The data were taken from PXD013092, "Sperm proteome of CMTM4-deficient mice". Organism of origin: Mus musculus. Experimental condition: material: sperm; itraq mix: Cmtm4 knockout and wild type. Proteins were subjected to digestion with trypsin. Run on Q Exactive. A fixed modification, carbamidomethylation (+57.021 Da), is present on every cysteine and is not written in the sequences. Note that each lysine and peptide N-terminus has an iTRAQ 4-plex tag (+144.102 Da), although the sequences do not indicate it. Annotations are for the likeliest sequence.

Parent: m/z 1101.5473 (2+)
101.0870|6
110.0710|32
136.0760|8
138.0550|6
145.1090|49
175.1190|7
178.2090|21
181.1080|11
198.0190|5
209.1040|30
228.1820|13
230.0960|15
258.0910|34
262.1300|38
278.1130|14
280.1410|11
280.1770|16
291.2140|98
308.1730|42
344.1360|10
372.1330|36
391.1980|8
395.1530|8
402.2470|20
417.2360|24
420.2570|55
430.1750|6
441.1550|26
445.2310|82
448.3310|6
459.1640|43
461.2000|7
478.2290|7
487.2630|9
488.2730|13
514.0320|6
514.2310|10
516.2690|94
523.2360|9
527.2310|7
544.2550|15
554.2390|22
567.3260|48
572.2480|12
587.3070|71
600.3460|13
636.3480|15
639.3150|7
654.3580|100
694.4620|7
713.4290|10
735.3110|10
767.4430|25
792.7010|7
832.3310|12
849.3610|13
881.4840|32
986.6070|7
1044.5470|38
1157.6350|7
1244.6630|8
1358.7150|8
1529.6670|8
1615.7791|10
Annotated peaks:
110.0710	imm H
136.0760	imm Y
145.1090	whole tag
181.1080	internal HA-CO
209.1040	internal HA
230.0960	internal PC-CO
258.0910	internal PC
278.1130	internal YN
280.1410	internal HAA
280.1770	a1
291.2140	y1
308.1730	b1
372.1330	internal PCN
391.1980	internal IYN
402.2470	y2-H2O
417.2360	a2
420.2570	y2
445.2310	b2
459.1640	internal PCNS
478.2290	internal NSIY
488.2730	a3
514.2310	b8-H2O²⁺
516.2690	b3
523.2360	b8²⁺
567.3260	y3
572.2480	internal PCNSI
587.3070	b4
636.3480	y4-H2O
654.3580	y4
735.3110	internal PCNSIY
767.4430	y5
881.4840	y6
1044.5470	y7
1157.6350	y8
1244.6630	y9
1358.7150	y10
1615.7791	y12
Candidate sequences:
- YHAAPCNSIYNISFEK 0.99
PTMs: only the fixed ones
Chemical formula: C94[13C]6H148N24[15N]2O28S
Mass error: -0.8 ppm
Explained intensity: 79%
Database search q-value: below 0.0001
Measured neutral mass: 2201.080 Da
Order not fixed by the main ion series: P5-C6